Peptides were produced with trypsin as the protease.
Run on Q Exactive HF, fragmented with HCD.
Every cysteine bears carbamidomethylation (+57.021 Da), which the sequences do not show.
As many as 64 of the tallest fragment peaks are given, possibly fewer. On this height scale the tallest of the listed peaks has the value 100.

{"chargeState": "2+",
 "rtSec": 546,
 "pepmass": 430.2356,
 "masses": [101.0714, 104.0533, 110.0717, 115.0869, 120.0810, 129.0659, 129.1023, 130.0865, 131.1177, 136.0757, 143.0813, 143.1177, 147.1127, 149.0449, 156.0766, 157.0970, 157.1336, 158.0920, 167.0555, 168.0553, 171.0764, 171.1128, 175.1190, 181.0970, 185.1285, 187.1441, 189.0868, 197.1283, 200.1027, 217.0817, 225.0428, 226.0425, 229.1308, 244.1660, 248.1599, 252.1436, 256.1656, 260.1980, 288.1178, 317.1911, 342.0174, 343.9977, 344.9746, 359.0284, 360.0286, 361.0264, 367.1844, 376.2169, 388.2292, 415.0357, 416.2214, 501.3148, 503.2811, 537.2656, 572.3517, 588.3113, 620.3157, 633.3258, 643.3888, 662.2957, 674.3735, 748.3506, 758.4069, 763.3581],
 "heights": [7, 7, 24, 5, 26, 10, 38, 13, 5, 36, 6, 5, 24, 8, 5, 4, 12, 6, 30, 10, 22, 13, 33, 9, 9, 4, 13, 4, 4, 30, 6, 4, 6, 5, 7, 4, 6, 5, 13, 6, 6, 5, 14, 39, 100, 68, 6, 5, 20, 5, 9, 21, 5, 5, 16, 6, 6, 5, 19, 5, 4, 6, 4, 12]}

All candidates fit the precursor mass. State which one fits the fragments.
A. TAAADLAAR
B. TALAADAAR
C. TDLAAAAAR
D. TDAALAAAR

The peptide is TDAALAAAR (D).

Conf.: 99%
Explained peaks: 175.1190 y1, 217.0817 b2, 501.3148 y5, 388.2292 y4, 643.3888 y7, 572.3517 y6, 288.1178 b3, 189.0868 a2, 317.1911 y3, 158.0920 y1-NH3, 256.1656 int. AAL, 229.1308 y2-NH3, 758.4069 y8